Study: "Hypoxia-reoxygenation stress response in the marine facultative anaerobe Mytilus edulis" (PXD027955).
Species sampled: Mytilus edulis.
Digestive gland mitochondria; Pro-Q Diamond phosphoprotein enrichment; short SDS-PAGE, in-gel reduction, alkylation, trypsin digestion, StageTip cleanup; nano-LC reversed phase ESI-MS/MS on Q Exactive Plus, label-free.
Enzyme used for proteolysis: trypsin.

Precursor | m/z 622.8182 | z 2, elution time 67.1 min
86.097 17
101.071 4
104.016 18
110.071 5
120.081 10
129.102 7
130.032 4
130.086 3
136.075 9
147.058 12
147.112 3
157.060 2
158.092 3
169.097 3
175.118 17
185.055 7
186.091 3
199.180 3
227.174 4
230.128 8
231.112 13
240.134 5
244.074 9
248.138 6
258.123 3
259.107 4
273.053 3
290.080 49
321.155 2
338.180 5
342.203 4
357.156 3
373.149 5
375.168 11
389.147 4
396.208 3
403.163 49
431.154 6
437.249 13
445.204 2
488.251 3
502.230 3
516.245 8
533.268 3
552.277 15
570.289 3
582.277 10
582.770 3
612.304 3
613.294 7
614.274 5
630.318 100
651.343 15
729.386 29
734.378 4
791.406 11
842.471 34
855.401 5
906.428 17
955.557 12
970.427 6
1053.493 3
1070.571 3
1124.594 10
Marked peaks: 630.318 -> y6 | 290.080 -> b2 | 403.163 -> b3 | 842.471 -> y8 | 729.386 -> y7 | 86.097 -> Imm-L/I | 175.118 -> y1 | 955.557 -> y9 | 147.058 -> a1 | 375.168 -> a3 | 516.245 -> b4 | 613.294 -> y6-NH3 | 240.134 -> internal PAA | 227.174 -> internal IL | 342.203 -> internal DIL | 169.097 -> internal PA | 612.304 -> y6-H2O | 1070.571 -> y10 | 533.268 -> y5 | 158.092 -> y1-NH3 | 488.251 -> a4 | 199.180 -> internal IL-CO | 445.204 -> y4-NH3
Peptide candidates:
* C(+71.04)DILVPAASER [85%]
Modifications: propionamide on C1
Chemical formula: C52H89N15O18S
Mass error: -1.0 ppm
Intensity explained: 58%
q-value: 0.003
Protein's organism: Mytilus edulis